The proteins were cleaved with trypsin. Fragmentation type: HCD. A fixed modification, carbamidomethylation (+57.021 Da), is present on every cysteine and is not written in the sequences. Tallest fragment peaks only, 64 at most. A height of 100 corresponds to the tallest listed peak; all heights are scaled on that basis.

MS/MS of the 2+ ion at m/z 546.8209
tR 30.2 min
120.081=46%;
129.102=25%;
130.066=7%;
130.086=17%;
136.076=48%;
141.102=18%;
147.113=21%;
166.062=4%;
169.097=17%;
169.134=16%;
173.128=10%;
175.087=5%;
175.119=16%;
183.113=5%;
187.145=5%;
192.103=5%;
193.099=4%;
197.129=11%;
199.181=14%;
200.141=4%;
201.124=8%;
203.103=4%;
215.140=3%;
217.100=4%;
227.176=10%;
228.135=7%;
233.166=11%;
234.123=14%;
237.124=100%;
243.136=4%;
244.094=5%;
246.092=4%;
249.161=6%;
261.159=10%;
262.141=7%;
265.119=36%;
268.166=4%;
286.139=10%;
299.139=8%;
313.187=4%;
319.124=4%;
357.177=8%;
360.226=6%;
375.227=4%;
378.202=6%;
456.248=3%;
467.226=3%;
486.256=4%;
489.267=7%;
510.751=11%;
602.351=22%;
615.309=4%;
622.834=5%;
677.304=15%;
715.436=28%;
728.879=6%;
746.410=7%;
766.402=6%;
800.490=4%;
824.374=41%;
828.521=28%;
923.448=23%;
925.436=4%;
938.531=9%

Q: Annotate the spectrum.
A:
* 147.11 = y1 +K
* 360.23 = y3 +NV
* 489.27 = y4 +E
* 602.35 = y5 +L
* 715.44 = y6 +I
* 828.52 = y7 +I
* 265.12 = b2 +TY
* 378.20 = b3 +I
* 129.10 = y1-H2O
* 130.09 = y1-NH3
* 237.12 = a2
* 357.18 = int LEN
* 456.25 = int LENV
* 136.08 = Imm-Y

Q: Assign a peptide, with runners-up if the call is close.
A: TYIILENVK
Assignment confidence: 99%

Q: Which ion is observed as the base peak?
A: m/z 237.124 is labelled a2, which refers to the first 2 residues (TY), charge 1+, minus CO.

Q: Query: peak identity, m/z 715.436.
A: The ion y6 gives the peak at m/z 715.436; it corresponds to the last 6 residues (ILENVK), charge 1+.

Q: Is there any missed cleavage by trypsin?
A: There are none.